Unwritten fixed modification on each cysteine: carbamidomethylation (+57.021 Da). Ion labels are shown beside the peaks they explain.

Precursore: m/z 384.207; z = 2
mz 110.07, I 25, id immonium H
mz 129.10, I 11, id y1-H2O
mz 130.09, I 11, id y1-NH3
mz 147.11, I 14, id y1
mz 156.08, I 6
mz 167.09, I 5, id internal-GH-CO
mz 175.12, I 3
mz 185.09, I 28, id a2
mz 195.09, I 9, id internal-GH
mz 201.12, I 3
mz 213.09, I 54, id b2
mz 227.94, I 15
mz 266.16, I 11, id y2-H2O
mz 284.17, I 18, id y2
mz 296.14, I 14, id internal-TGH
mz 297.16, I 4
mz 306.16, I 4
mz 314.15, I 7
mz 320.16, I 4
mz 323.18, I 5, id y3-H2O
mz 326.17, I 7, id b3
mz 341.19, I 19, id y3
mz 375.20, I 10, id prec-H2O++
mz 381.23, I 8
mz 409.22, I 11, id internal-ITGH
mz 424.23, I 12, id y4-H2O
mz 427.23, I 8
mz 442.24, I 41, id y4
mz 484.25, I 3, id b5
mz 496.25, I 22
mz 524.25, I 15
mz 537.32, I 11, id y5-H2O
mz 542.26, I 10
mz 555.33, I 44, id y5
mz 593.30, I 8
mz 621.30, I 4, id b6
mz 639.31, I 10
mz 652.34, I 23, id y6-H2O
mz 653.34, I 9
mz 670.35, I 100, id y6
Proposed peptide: PDITGHK
Confidence: 0.99
PTMs: none; Elemental formula: C33H54N10O11; Intensity explained: 78%; Bonds covered: 6 of 6; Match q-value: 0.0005; Peptide ends: one end was not made by the enzyme

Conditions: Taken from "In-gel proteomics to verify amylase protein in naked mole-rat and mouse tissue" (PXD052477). Species listed for the study: Mus musculus and Heterocephalus glaber. Sample conditions: extract: in-gel tryptic digest. Peptides were generated by digestion with trypsin. MS2 spectra: HCD, acquired on Orbitrap Exploris 480.